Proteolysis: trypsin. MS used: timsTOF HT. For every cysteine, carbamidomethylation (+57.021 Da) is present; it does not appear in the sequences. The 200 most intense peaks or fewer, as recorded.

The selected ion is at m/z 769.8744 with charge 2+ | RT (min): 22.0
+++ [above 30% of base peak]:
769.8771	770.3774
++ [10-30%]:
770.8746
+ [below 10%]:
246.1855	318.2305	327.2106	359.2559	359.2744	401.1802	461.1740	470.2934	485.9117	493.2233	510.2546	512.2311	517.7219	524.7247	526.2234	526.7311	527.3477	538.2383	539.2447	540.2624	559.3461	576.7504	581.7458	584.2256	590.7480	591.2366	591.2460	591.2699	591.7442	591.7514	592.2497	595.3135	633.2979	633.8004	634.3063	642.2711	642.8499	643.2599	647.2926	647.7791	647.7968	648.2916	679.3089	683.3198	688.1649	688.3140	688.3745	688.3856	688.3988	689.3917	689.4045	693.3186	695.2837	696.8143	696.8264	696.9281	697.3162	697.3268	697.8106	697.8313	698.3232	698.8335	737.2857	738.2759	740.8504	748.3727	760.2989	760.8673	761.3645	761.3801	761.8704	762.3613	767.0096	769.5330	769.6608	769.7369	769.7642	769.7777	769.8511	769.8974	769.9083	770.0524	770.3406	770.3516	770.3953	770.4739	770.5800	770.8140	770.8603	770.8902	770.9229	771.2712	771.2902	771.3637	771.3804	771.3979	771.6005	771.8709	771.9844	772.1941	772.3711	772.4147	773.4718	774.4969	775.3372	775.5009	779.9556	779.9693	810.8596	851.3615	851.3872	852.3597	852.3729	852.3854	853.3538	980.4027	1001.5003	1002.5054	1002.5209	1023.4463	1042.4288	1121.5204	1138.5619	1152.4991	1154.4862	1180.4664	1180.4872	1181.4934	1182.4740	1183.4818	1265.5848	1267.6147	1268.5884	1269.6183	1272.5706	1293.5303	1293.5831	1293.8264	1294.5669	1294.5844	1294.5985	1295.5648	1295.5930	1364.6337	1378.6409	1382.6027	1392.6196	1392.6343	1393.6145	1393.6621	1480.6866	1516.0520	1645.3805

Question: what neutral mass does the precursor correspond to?
Multiplying (m/z − 1.00728) by 2 gives a neutral mass of 1537.734 Da.

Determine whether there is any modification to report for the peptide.
No reportable modification.

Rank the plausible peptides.
RDEHPTDEAELVK [secure, 99%]

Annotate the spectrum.
246.19 is y2, 559.35 is y5, 688.39 is y6, 1001.50 is y9, 1138.56 is y10, 1267.61 is y11, 401.18 is b3, 538.24 is b4, 851.36 is b7, 980.40 is b8, 526.22 is b9^2, 1180.49 is b10, 590.75 is b10^2, 1293.58 is b11, 647.29 is b11^2, 1392.63 is b12, 696.83 is b12^2, 470.29 is y4-18, 1364.63 is y12-18, 683.32 is y12-17^2, 517.72 is b9-17^2, 581.75 is b10-18^2, 688.31 is b12-17^2, 1152.50 is a10, 1265.58 is a11, 760.87 is prec-18^2, 761.36 is prec-17^2, 769.88 is prec^2, 643.26 is internal PTDEAE, 539.24 is b4 iso1, 591.25 is b10^2 iso1, 591.74 is b10^2 iso2, 591.75 is b10^2 iso2, 592.25 is b10^2 iso3, 647.80 is b11^2 iso1, 689.39 is y6 iso1, 697.33 is b12^2 iso1, 697.83 is b12^2 iso2, 761.87 is prec-17^2 iso1, 852.36 is b7 iso1, 1181.49 is b10 iso1, 1294.58 is b11 iso1, 1295.59 is b11 iso2